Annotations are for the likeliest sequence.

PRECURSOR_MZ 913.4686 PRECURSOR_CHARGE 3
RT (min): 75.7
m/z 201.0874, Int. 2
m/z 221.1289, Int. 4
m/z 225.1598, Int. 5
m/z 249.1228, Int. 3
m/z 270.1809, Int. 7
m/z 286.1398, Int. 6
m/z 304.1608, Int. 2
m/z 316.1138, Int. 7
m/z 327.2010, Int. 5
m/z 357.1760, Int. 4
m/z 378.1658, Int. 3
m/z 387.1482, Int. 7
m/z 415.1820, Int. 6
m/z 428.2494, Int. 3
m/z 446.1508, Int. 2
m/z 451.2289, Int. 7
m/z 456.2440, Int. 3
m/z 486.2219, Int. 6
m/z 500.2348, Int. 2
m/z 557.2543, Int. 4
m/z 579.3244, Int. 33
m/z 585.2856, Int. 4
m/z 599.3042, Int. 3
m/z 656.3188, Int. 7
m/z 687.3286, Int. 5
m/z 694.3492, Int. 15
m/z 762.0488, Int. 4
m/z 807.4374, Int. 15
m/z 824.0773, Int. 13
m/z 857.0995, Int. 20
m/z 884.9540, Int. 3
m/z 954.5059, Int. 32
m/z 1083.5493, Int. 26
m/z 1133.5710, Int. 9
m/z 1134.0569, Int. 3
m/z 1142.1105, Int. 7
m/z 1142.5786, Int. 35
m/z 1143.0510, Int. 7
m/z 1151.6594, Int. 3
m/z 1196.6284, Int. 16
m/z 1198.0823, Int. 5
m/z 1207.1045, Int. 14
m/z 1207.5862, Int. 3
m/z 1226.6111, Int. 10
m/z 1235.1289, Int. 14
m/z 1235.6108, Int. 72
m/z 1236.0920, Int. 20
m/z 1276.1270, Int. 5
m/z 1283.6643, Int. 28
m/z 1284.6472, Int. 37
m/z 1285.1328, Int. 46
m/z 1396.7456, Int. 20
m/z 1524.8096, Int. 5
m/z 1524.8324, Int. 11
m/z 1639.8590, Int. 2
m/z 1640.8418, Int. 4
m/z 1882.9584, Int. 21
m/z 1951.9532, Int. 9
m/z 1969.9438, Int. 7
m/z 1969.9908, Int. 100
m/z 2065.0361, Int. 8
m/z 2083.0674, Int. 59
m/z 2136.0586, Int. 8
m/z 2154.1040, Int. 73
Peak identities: y2 +ER 304.1608; y3 +F 451.2289; y4 +K 579.3244; y5 +D 694.3492; y6 +L 807.4374; y7 +F 954.5059; y8 +E 1083.5493; y9 +L 1196.6284; y10 +S 1283.6643; y11 +L 1396.7456; y12 +K 1524.8324; y13 +D 1639.8590; y14++ +E 884.9540; y15 +N 1882.9584; y16 +S 1969.9908; y17 +L 2083.0674; y18 +A 2154.1040; y21++ +GEE 1235.1289; y22++ +V 1284.6472; b3 +AVV 270.1809; b4 +G 327.2010; b5 +E 456.2440; b6 +E 585.2856; b7 +A 656.3188; y16-H2O 1951.9532; y17-H2O 2065.0361; y18-H2O 2136.0586; y19-NH3++ 1133.5710; y20-NH3++ 1198.0823; y21-NH3++ 1226.6111; y22-NH3++ 1276.1270; a5 428.2494; EA internal 201.0874; VGE internal 286.1398; GEE internal 316.1138; GEEA internal 387.1482; VGEE internal 415.1820; SNED internal 446.1508
Likeliest peptide: AVVGEEALSNEDKLSLEFLDKFER
How sure: 99%
Not ruled out: nothing close
Calculated mass: 2737.3810 Da | Share of listed intensity explained: 68% | Bond coverage: 21 of 23 | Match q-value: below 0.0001 | Protein match: Vacuolar proton pump subunit B (SMACR_06242, A0A8S8ZRD6) | Species: Sordaria macrospora | Measured neutral mass: 2737.384 Da

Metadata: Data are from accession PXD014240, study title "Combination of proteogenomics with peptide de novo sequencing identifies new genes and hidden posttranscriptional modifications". The material is from Sordaria macrospora. Recorded for this sample: strain: R19027 (wild type); genotype: wild type; genome: PRJNA391581; material: mycelium; time: 7 days; medium: BMM liquid medium; method: trypsin digestion, pH 8. Digestion was done with trypsin.